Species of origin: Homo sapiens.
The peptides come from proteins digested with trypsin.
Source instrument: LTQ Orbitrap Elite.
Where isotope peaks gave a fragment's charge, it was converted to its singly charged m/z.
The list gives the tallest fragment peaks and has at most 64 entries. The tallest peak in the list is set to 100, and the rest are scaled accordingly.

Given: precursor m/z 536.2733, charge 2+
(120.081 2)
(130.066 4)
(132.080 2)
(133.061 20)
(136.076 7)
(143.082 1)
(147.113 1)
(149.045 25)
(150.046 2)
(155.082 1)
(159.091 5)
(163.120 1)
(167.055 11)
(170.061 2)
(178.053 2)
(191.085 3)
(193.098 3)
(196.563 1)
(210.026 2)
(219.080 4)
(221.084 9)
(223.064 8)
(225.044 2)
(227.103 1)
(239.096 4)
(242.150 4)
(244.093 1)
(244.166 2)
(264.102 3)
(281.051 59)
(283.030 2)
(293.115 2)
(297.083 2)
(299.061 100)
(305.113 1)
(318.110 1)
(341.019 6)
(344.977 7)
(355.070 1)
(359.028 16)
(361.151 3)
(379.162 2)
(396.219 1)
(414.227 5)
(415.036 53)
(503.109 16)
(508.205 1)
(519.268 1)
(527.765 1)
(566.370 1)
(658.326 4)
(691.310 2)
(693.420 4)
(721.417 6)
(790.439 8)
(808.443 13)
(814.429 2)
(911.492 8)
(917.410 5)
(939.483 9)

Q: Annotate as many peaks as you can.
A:
  133.061 y1+
  264.102 y2+
  658.326 y6+
  814.429 y7+
  414.227 b3+
  721.417 b6+
  808.443 b7+
  939.483 b8+
  396.219 b3-H2O+
  790.439 b7-H2O+
  693.420 a6+
  911.492 a8+
  527.765 precursor-NH3++
  159.091 Imm-W

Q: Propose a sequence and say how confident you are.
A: WARPPISMN
Chance of being right: 98%
Alternative assignments: none close

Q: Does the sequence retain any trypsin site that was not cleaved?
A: The peptide contains none.

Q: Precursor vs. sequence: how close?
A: Calculated m/z: 536.2738; error: -1.0 ppm.